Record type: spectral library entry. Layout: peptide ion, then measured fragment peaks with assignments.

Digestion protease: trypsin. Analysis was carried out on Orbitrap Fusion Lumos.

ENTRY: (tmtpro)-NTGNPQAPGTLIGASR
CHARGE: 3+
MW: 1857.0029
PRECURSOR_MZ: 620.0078
peak_mz	Intensity	Ion
115.087	17
226.118	26	int(PQ)
226.818	52
256.129	7	int(PGT)
287.161	9
297.156	12	int(PQA)
305.215	15	intact tag
351.681	30
388.288	11
390.208	11	y4
394.715	11
408.225	10
419.257	8	b1
436.256	25	y9++
450.231	14
451.321	13
467.242	9
489.290	7
490.295	16
503.293	11	y5
520.304	9	b2
548.373	17
573.315	8
577.325	14	b3
594.353	8
603.378	12
606.285	17
616.374	11	y6
646.351	11
663.372	14	a4
691.369	92	b4
739.396	7
745.363	8
774.445	14	y8
819.410	17
871.498	100	y9
916.482	9	b6
942.535	38	y10
987.513	8	b7
1078.527	9
Confidence: 0.99

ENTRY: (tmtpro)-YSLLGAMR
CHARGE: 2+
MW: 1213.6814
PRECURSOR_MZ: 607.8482
peak_mz	Intensity	Ion
175.119	13	y1
226.822	11
233.180	3
289.132	6	y2-NH3
305.214	3	intact tag
306.160	2	y2
323.226	4
360.169	2	y3-NH3
372.870	2
391.243	2
417.191	3	y4-NH3
419.753	2
434.218	4	y4
440.283	3	a1
442.268	1
468.278	6	b1
530.275	3	y5-NH3
547.300	3	y5
555.308	8	b2
598.841	3	precursor-H2O++
623.320	2
640.399	2	a3
650.381	2	b3-H2O
660.387	3	y6
668.394	17	b3
747.418	9	y7
781.479	7	b4
838.500	12	b5
881.545	3	a6
909.536	10	b6
910.469	4
964.493	2
982.516	7
985.524	2
993.518	2
1036.526	14
1053.551	95
1054.551	100
1058.566	23
1083.548	5
Confidence: 0.99